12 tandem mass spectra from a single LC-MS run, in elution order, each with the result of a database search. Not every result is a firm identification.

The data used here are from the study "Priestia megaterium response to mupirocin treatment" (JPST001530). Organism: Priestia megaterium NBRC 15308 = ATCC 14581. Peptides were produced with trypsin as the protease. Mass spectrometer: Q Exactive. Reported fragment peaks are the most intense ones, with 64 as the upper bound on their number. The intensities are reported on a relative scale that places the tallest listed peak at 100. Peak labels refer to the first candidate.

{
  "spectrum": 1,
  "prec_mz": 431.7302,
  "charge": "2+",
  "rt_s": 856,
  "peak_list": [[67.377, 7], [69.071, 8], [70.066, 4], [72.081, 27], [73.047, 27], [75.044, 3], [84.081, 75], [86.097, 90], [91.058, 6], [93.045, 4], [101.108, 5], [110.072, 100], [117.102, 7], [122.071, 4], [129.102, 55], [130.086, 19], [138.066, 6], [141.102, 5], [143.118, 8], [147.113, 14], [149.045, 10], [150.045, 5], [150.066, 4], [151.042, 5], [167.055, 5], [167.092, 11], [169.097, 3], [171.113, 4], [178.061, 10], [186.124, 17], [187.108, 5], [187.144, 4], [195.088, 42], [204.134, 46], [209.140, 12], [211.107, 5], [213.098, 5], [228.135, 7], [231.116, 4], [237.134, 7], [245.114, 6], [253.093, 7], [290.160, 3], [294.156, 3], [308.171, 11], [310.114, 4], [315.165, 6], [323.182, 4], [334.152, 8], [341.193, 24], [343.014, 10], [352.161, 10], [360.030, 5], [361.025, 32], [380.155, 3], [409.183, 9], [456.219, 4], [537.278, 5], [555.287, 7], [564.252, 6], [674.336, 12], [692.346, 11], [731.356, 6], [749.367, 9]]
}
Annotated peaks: no ion series assigned
Sequences that fit: no confident match

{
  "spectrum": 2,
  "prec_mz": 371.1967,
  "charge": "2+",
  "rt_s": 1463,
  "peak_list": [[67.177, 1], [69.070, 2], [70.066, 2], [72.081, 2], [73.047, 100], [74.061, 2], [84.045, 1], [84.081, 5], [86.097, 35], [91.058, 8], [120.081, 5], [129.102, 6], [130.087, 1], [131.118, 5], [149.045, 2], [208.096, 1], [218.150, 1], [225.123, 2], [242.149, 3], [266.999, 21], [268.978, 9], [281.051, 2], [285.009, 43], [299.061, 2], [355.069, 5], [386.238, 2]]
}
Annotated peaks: no ion series assigned
Sequences that fit: no confident match

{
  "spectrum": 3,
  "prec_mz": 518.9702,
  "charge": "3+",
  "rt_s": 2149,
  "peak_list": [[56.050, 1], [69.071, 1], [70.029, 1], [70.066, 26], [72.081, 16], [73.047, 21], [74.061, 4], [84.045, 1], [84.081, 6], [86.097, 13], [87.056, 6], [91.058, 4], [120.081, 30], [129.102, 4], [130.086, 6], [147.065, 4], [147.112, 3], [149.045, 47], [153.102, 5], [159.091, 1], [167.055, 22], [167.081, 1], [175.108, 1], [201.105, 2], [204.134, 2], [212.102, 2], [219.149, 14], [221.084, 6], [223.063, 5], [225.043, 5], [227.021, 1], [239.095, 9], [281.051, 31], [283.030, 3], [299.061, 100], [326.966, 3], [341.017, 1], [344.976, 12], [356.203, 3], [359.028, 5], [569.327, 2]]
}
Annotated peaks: no ion series assigned
Sequences that fit: no peptide assigned

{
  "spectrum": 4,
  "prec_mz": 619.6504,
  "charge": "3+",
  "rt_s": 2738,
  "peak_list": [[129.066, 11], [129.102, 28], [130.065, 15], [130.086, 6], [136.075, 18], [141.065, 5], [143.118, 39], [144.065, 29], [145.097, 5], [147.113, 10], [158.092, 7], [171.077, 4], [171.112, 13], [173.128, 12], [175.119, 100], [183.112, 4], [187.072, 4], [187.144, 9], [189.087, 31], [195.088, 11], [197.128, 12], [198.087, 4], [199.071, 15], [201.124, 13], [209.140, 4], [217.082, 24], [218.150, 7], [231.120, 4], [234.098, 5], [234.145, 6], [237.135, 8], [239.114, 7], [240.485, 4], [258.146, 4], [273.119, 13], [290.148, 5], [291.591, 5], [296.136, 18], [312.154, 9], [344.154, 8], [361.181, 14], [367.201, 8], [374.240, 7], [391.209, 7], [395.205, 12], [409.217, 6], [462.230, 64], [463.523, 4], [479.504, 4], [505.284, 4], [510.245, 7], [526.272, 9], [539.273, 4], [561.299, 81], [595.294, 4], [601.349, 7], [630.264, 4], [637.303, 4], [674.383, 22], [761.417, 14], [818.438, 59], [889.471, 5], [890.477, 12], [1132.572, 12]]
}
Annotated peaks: no ion series assigned
Sequences that fit: not identified
Part of the spectrum fits: DTLGTHVNQAGSLVTADR [z=3] - y1 175.119, b2 217.082, y2 290.148, y3 361.181, y4 462.230, y5 561.299, y6 674.383, y7 761.417, y8 818.438, y9 889.471

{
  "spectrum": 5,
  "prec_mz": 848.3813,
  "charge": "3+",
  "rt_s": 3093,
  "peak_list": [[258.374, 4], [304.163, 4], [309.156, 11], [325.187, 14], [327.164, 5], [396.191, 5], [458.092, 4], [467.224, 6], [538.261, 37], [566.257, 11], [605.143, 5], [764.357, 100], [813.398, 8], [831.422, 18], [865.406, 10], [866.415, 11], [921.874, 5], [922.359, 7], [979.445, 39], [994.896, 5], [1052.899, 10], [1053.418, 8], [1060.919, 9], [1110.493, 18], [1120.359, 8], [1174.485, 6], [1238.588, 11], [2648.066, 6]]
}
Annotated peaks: no ion series assigned
Sequences that fit: no peptide assigned

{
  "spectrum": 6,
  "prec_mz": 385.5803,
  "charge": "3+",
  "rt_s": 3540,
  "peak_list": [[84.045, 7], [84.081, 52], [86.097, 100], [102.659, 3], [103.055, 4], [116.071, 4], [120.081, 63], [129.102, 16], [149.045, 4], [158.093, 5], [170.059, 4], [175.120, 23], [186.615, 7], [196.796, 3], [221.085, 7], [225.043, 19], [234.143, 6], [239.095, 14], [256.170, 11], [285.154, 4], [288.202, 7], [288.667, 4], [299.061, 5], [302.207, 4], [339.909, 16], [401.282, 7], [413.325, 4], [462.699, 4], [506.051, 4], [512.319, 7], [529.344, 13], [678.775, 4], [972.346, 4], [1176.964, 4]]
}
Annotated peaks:
86.097	immonium L/I
84.081	immonium K-NH3
175.120	y1
529.344	y4
401.282	y3
512.319	y4-NH3
288.202	y2
84.045	immonium Q-NH3
158.093	y1-NH3
285.154	b3-H2O
Sequences that fit: {"KSSPLLQLLR": 0.90}
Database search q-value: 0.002 | From protein: AAA domain protein (BG04_5702, A0A0B6AWQ9)

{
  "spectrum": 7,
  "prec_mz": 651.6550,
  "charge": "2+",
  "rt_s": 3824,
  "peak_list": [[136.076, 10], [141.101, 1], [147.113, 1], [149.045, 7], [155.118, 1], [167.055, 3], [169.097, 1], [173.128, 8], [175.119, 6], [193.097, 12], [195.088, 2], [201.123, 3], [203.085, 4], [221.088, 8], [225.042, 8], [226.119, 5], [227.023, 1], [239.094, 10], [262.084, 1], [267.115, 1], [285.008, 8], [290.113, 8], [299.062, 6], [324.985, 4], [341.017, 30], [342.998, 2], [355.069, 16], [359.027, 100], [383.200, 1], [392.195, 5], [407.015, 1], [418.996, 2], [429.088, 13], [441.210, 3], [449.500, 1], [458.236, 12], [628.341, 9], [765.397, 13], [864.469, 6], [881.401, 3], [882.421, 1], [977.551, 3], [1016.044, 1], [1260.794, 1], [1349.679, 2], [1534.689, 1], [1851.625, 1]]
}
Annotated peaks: no ion series assigned
Sequences that fit: unknown
Part of the spectrum fits: GSVCASVNEELVHGIPGER [z=3] - y1 175.119, y4 458.236, y6 628.341, y7 765.397, y8 864.469, y9 977.551, y12 1349.679

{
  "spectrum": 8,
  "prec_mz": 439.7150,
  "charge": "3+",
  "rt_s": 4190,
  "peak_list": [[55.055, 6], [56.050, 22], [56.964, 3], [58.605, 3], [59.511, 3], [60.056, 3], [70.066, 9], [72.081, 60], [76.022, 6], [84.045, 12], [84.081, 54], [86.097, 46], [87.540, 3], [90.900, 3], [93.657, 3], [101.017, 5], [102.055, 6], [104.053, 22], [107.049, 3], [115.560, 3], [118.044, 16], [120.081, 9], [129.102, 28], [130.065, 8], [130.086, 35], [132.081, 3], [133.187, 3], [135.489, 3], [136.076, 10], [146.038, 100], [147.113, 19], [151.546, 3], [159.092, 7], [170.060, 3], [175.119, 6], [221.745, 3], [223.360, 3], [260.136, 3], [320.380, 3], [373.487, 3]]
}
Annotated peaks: no ion series assigned
Sequences that fit: unidentified

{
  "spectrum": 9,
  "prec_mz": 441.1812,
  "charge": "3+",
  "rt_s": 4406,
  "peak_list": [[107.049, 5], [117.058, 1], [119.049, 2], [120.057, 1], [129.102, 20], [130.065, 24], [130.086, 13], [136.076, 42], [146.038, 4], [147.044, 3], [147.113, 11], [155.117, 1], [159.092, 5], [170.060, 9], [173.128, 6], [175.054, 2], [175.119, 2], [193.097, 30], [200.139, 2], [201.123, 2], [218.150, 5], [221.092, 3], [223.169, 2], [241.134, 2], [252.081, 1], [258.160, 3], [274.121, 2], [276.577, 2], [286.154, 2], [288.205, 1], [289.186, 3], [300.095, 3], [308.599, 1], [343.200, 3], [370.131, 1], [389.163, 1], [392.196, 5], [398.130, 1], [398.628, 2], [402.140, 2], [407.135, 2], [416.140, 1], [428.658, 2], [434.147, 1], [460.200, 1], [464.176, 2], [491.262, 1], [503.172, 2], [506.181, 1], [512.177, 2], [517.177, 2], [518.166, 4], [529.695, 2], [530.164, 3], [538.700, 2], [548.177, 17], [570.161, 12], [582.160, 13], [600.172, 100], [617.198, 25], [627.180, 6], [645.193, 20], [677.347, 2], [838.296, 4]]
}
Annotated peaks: no ion series assigned
Sequences that fit: no peptide assigned

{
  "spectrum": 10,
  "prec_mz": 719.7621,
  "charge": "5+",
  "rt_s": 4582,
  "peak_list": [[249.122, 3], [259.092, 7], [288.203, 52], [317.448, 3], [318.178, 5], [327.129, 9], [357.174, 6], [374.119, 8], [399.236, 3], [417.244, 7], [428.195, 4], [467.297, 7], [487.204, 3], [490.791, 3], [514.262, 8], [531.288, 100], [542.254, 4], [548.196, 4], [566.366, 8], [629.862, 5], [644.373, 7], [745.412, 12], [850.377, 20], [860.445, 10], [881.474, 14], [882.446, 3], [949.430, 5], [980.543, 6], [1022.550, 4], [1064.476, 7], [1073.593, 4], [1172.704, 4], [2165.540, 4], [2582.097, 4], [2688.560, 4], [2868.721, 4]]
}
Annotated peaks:
531.288	y4
288.203	y2
745.412	y6
860.445	y7
374.119	DEE internal
514.262	y4-NH3
259.092	EE internal
644.373	y5
417.244	y3
357.174	INE internal
249.122	TF internal
487.204	DEEI internal
399.236	y3-H2O
Sequences that fit: {"AEENTFDEEIEAPKEETKPHVVLVDTINEIR": 0.60}

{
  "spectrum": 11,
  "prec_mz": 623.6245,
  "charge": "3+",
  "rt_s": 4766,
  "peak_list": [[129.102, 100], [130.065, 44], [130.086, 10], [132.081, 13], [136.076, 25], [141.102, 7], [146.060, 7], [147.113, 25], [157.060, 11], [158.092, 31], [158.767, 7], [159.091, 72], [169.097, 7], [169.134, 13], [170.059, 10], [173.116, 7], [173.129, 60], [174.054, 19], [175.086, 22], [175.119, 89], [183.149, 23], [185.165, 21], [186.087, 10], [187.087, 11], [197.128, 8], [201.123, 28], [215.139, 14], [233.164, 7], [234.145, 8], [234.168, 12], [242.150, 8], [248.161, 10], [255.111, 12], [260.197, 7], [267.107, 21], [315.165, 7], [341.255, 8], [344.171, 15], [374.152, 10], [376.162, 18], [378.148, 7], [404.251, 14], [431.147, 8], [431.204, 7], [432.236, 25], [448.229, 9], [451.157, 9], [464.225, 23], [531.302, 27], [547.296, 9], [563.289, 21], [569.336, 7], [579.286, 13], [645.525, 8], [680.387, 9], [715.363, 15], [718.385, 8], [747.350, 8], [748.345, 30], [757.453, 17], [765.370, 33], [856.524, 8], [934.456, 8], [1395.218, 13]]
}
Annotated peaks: no ion series assigned
Sequences that fit: unknown

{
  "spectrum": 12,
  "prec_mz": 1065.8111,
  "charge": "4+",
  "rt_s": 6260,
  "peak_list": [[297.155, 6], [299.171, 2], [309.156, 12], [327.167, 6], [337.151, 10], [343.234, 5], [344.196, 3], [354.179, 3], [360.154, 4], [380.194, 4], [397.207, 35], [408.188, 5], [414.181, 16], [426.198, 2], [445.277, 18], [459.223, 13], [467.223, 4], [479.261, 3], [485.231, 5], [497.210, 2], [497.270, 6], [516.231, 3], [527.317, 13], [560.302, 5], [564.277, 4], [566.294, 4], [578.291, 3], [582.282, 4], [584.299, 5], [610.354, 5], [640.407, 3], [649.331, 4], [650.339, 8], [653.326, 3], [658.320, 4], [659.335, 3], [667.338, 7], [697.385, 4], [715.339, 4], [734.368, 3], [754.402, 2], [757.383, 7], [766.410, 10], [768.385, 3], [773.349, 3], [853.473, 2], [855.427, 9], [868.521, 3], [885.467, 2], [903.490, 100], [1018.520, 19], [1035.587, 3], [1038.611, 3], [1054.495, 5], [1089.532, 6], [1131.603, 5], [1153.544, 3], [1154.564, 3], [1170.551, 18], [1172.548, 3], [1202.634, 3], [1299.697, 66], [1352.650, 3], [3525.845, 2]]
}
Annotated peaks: no ion series assigned
Sequences that fit: no confident match